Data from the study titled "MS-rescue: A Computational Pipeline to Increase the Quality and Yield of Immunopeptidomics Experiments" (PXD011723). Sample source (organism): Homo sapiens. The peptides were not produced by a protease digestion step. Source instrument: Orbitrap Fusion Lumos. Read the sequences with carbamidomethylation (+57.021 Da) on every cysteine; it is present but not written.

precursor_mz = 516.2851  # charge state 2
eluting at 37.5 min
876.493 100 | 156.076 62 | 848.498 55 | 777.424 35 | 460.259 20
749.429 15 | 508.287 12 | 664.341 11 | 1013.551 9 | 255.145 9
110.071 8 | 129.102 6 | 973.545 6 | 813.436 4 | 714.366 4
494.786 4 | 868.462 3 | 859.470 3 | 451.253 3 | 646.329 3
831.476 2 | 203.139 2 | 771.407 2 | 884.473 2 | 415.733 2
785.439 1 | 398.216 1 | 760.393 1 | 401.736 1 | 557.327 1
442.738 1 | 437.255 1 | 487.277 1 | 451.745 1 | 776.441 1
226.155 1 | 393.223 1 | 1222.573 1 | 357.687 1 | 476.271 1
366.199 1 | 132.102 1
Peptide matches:
  RLYSGSLVH (confidence 0.90)
Modifications: none
Elemental formula: C46H74N14O13
Mass error: -0.3 ppm
Source protein: Single-strand DNA endonuclease ASTE1 (ASTE1, Q2TB18)
Position in protein: 570-578
Fragment assignments: imm(H) 110.071 | y1 156.076 | y2 255.145 | b6-H2O 646.329 | b6 664.341 | a7 749.429 | b7-NH3 760.393 | b7 777.424 | a8 848.498 | b8-NH3 859.470 | b8 876.493